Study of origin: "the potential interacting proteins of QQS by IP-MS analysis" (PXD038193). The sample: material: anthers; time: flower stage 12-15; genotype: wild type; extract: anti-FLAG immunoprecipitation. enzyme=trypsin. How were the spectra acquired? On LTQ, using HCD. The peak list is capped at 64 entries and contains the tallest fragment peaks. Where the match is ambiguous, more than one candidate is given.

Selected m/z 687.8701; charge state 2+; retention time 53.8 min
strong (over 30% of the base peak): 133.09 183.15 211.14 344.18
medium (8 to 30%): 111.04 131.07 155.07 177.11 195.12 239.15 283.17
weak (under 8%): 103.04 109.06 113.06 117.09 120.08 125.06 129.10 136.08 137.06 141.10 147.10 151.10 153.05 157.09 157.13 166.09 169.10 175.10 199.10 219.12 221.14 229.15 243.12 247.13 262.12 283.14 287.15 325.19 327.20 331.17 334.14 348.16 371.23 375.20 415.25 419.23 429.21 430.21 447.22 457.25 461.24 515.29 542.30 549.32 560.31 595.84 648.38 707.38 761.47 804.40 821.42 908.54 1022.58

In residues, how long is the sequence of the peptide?
12 amino acid residues.

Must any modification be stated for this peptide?
Yes, it is modified: oxidation on M2.

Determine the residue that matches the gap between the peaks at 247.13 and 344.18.
The gap comes to 97.05. The residue that fits is proline (P), residue mass 97.05.

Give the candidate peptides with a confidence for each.
#1 VM[+15.9949]SLLFNPIPLD	99%

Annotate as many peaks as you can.
Imm-F at 120.08; y(2) at 247.13; b(3) at 334.14; y(3) at 344.18; b(4)-H2O at 429.21; b(4) at 447.22; b(5)-H2O at 542.30; b(5) at 560.31; b(6) at 707.38; b(7)-NH3 at 804.40; b(7) at 821.42

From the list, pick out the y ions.
y2 and y3.

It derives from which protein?
Tricyclene synthase, chloroplastic (TPS10, Q9ZUH4), residues 580 to 591; the same sequence is also encoded elsewhere (other genes: 5).

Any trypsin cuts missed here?
Missed cleavages: none.